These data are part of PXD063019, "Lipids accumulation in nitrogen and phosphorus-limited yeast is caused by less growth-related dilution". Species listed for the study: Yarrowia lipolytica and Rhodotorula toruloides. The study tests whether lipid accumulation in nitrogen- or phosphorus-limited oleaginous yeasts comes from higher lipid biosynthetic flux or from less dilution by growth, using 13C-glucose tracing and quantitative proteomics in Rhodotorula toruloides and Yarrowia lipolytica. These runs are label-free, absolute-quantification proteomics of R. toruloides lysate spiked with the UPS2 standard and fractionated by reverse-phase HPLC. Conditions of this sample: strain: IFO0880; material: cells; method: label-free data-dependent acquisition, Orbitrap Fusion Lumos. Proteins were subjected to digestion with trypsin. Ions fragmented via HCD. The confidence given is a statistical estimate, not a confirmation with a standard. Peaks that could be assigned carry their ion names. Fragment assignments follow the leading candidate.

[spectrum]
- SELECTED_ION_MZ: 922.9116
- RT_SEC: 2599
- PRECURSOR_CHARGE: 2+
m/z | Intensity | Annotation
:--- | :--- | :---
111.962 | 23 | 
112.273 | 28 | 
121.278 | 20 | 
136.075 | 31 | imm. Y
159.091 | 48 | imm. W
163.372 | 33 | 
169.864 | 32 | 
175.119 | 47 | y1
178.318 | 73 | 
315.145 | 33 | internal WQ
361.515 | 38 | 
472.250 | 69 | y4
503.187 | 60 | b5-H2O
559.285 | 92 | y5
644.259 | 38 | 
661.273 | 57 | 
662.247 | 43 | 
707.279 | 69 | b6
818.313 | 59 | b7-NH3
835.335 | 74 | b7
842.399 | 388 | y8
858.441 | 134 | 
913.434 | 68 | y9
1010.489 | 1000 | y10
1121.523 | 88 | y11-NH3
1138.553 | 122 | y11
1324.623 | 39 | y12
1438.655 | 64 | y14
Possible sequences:
#1 ENYGGWQPAPGESPAER (prob. 99%)
Modifications: none
Observed mass: 1843.809 Da